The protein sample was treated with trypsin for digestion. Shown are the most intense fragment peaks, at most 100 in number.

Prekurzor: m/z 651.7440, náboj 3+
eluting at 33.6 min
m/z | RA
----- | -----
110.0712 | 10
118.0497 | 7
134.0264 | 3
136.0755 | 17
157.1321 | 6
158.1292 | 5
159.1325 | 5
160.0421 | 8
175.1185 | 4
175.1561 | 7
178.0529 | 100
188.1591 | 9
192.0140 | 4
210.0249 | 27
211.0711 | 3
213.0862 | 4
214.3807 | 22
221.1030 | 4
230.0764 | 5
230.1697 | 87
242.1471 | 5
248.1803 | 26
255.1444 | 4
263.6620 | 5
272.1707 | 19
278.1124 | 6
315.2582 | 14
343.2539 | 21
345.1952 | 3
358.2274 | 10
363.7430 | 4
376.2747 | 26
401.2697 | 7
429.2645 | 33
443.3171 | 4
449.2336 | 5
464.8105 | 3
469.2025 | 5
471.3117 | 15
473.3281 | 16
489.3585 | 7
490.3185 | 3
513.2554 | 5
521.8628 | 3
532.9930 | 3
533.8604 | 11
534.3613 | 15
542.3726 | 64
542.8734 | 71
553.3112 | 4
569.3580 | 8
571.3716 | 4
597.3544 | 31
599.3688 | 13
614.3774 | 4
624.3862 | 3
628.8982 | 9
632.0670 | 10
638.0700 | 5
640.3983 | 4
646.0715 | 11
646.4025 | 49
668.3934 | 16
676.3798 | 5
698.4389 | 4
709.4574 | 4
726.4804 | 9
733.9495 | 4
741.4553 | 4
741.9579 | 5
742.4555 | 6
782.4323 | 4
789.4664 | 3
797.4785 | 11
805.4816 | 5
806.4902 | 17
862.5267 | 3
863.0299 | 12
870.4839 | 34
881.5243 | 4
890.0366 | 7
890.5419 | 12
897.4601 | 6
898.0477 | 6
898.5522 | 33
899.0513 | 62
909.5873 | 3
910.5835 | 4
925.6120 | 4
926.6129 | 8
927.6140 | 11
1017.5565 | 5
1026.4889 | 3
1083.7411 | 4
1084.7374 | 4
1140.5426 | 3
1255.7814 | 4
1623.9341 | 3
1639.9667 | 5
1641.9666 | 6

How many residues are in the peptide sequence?
11 residues in total.

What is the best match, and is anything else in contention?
{"(tmt)-LQQVGDK(tmt)PRPK(tmt)": "confident"}

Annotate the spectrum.
376.2747 y1, 473.3281 y2, 726.4804 y4, 363.7430 y4++, 1083.7411 y5, 542.3726 y5++, 1255.7814 y7, 741.9579 y9++, 343.2539 b1, 471.3117 b2, 599.3688 b3, 698.4389 b4, 870.4839 b6, 614.3774 b7++, 709.4574 y4-NH3, 533.8604 y5-NH3++, 797.4785 y10-NH3++, 315.2582 a1, 443.3171 a2, 571.3716 a3, 646.0715 precursor-NH3+++, 230.1697 intact tag, 542.8734 y5++ isotope, 742.4555 y9++ isotope, 1084.7374 y5 isotope

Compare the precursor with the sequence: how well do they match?
The calculated value is m/z 651.7453, and the resulting error is -1.9 ppm.

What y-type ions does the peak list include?
y1, y2, y4, y5, y7 and y9.